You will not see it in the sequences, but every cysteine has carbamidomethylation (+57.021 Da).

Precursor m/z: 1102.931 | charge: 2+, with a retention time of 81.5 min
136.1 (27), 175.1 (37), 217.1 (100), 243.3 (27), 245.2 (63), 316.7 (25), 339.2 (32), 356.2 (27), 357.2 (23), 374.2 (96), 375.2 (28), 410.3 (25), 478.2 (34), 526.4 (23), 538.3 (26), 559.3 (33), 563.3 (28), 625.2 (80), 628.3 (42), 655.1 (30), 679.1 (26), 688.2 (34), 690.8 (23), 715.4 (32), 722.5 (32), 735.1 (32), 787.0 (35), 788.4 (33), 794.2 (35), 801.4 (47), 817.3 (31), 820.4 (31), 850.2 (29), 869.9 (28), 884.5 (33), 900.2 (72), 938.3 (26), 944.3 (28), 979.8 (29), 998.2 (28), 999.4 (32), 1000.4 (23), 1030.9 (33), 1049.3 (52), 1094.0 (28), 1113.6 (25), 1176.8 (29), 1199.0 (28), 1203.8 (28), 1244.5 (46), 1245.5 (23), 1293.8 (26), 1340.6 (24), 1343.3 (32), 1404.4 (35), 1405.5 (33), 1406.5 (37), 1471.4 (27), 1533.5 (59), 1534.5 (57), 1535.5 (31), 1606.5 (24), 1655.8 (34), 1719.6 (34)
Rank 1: MIEINAECMNVCDM(+15.99)GMDR (strong, 90%); else MIEINAECMNVCDMGM(+15.99)DR (very weak, 10%)
Localization is not certain.
PTMs: oxidation on M14; Calculated monoisotopic mass: 2203.8499 Da; Bond coverage: 11 of 17; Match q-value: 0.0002; Protein: Beta-crystallin B1 (crybb1l1, E7F8M1); Protein positions: 44-61; Taxon: Danio rerio; Observed mass: 2203.847 Da; Stretches of unproven order: M1-I2, I4-A6, C12-D13, G15-D17
Assigned peaks under the best match:
217.1,a2
374.2,b3
625.2,y5
900.2,y7
245.2,b2
1533.5,y12
1534.5,y12 isotope
801.4,b7
1244.5,y10
175.1,y1
1404.4,y11
478.2,y4
1405.5,y11 isotope
999.4,y8
944.3,b8-NH3
375.2,b3 isotope
1094.0,parent-H2O++
356.2,b3-H2O
1113.6,y9
1000.4,y8 isotope
1245.5,y10 isotope

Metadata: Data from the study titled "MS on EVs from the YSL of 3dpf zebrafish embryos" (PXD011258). Derived from Danio rerio. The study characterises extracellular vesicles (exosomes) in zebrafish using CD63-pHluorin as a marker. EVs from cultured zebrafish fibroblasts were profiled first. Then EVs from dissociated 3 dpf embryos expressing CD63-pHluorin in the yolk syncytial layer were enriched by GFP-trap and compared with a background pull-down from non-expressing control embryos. Recorded for this sample: material: extracellular vesicles. Proteins were digested with trypsin. For these measurements the instrument was LTQ Orbitrap and fragmentation was done by HCD. Low-resolution MS/MS; allow 0.5 m/z on fragment masses.